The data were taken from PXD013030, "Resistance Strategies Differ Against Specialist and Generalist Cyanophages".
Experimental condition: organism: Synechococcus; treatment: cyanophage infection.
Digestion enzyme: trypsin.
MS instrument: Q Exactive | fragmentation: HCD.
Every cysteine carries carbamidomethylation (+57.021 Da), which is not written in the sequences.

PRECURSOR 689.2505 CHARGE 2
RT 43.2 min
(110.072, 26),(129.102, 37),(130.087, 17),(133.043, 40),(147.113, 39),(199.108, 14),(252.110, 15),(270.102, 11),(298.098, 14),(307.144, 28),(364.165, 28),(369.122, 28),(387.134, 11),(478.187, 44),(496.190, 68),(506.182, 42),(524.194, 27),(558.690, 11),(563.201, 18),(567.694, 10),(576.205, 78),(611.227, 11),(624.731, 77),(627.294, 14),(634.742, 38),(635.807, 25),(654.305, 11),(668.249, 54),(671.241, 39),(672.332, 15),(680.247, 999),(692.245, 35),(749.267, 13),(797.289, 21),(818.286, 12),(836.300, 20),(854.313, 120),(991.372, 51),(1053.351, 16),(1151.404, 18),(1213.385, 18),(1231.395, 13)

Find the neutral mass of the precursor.
Neutral mass = 2 × (m/z − 1.00728) = 1376.486 Da.

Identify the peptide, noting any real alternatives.
1) EPCHGEGSCGCK | 0.99

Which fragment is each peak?
110.072,imm. H
129.102,y1-H2O
130.087,y1-NH3
133.043,imm. C(cam)
147.113,y1
199.108,a2
270.102,internal CH-CO
298.098,internal CH
307.144,y2
364.165,y3
369.122,b3-H2O
387.134,b3
496.190,y9++
506.182,b4-H2O
524.194,b4
563.201,b5-H2O
567.694,y10-NH3++
576.205,y10++
611.227,y5
624.731,y11++
668.249,y6
680.247,precursor-H2O++
692.245,b6-H2O
749.267,b7-H2O
797.289,y7
836.300,b8-H2O
854.313,b8
991.372,y9
1053.351,b10-H2O
1151.404,y10
1213.385,b11-H2O
1231.395,b11

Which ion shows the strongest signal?
The m/z 680.247 peak is precursor-H2O++, meaning the whole peptide after loss of water.

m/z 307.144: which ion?
Peak m/z 307.144 -> y2: the last 2 residues (CK), charge 1+.

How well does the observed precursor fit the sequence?
The calculated m/z comes out at 689.2527, for an error of -3.1 ppm.